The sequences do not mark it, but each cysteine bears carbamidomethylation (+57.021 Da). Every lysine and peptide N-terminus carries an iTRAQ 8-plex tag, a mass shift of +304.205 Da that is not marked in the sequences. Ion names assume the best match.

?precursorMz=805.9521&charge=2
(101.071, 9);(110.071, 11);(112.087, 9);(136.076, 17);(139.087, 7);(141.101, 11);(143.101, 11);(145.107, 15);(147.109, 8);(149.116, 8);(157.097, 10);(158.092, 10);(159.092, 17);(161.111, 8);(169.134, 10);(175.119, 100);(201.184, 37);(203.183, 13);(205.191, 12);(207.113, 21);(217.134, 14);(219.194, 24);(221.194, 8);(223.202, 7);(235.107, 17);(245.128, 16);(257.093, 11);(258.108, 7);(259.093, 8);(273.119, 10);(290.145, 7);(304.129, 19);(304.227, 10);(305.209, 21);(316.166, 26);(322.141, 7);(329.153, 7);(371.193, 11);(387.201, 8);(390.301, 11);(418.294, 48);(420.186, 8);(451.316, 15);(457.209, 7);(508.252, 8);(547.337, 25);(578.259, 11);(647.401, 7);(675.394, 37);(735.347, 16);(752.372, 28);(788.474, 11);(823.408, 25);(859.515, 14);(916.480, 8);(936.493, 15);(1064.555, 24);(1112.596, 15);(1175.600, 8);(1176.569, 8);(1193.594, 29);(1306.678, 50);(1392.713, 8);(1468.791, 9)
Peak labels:
y1: 175.119
y2: 290.145
y4: 508.252
y6: 752.372
y7: 823.408
y8: 936.493
y9: 1064.555
y10: 1193.594
b1: 418.294
b2: 547.337
b3: 675.394
b4: 788.474
b5: 859.515
y1-17: 158.092
y2-17: 273.119
y3-17: 420.186
y6-17: 735.347
y10-18: 1175.600
y10-17: 1176.569
a1: 390.301
a3: 647.401
internal-PF-28: 217.134
internal-PF: 245.128
internal-EQ: 258.108
internal-APF: 316.166
internal-EQI: 371.193
internal-APFA: 387.201
internal-PFAFD: 578.259
imm. Q: 101.071
imm. R-17: 112.087
Putative peptide: LEQIAPFAFDR (high, 90%)
Modifications: only the fixed ones; Calculated monoisotopic mass: 1609.8771 Da; Precursor error: +7.8 ppm; Share of listed intensity explained: 54%; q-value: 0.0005; Protein match: 2-oxoglutarate dehydrogenase, mitochondrial (PTTT1_LOCUS17809, A0A8J9X2L8); Protein's organism: Phaeodactylum tricornutum; Precursor neutral mass: 1609.890 Da; Order not fixed by the main ion series: P6-F7, A8-F9

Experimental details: Organism: Phaeodactylum tricornutum. The sample: material: cells. Digest: trypsin. Note that the instrument was LTQ Orbitrap Velos.